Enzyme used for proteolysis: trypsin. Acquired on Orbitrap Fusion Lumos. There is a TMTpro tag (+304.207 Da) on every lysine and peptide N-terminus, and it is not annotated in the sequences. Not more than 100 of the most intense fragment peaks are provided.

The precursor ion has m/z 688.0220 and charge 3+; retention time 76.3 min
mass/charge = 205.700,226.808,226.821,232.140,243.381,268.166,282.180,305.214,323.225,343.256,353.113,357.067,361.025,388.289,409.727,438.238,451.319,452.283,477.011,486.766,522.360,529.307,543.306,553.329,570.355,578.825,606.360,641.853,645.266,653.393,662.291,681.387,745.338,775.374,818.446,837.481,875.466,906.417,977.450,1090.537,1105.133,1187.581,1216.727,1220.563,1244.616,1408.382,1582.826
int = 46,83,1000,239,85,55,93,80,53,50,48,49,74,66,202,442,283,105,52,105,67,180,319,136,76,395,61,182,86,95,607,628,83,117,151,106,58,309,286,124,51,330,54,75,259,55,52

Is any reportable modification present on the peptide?
No, nothing to report.

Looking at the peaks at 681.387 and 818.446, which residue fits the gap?
Delta = 137.059; match: histidine (H) (residue mass 137.059).

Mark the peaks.
ion	m/z
y(2) +GR	232.140
y(6)	662.291
y(7) +L	775.374
y(8) +M	906.417
y(9) +A	977.450
y(10) +L	1090.537
y(11) +P	1187.581
y(12) +G	1244.616
b(1) +F	452.283
b(2) +T	553.329
b(3) +Q	681.387
b(4) +H	818.446
b(4)++	409.727
b(5) +G	875.466
b(5)++	438.238
b(6)++ +P	486.766
b(7)++ +L	543.306
b(8)++ +A	578.825
y(6)-NH3	645.266
a(3)	653.393
internal-GPL	268.166
internal-PLA	282.180
whole tag	305.214

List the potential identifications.
FTQHGPLAMLPMSDGR
How sure: 99%

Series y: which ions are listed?
y2, y6, y7, y8, y9, y10, y11 and y12.

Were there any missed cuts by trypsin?
Missed cleavages: none.